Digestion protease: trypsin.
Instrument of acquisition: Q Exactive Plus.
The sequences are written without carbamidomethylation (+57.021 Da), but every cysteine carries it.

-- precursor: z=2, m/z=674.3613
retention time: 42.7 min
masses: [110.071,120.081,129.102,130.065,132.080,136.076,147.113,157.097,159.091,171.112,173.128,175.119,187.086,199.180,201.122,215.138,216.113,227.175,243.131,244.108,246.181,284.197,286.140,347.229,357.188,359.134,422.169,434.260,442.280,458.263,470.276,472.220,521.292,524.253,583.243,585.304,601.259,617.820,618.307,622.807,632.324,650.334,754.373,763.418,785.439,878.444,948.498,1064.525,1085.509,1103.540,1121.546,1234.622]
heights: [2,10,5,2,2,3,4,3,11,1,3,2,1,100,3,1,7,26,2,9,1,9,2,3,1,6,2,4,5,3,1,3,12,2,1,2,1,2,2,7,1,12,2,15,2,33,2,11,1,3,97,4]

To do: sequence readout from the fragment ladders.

The precursor has m/z 674.3613 and charge 2+, which gives a neutral mass of 1346.708 Da.

We read the y series from the C-terminus, starting from water plus a proton (19.018):
y1 147.113: +128.095 = K
y3 347.229: +200.116 = a gap that may be L/I + S, or T + V (this step gives no order)
y4 434.260: +87.031 = S
y5 521.292: +87.032 = S
y6 650.334: +129.042 = E
y7 763.418: +113.084 = L/I
y8 878.444: +115.026 = D
y9 1064.525: +186.081 = W
y10 1121.546: +57.021 = G
y11 1234.622: +113.076 = L/I
The whole peptide (MH+) lies 113.09 above the last y ion, matching L/I

b series | from N-terminus | start H+ (1.007):
b2 227.175: +226.168 = possibly L/I + L/I
b3 284.197: +57.022 = G
b4 470.276: +186.079 = W
b5 585.304: +115.028 = D

The steps fix LLGWDLESS[200.116 Da]K, where a mass stands for residues that they leave open. Mass does not tell L from I, so L stands for either.

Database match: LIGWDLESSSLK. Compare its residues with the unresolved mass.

Gap 200.116 -> SL (200.116)
The whole peptide comes to 1346.708 Da, against 1346.708 measured.

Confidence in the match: 99%
Peak assignments: {"199.180": "a2", "1121.546": "y10", "878.444": "y8", "227.175": "b2", "763.418": "y7", "650.334": "y6", "521.292": "y5", "159.091": "imm. W", "1064.525": "y9", "284.197": "b3", "244.108": "int(GW)", "216.113": "int(GW-CO)", "359.134": "int(GWD)", "129.102": "y1-H2O", "442.280": "a4", "147.113": "y1", "1234.622": "y11", "434.260": "y4", "201.122": "int(SL)", "1103.540": "y10-H2O", "347.229": "y3", "472.220": "int(IGWD)", "173.128": "int(SL-CO)", "524.253": "y9-NH3²⁺", "617.820": "y11²⁺", "585.304": "b5", "243.131": "int(LE)", "470.276": "b4", "215.138": "int(LE-CO)", "632.324": "y6-H2O", "171.112": "int(IG)"}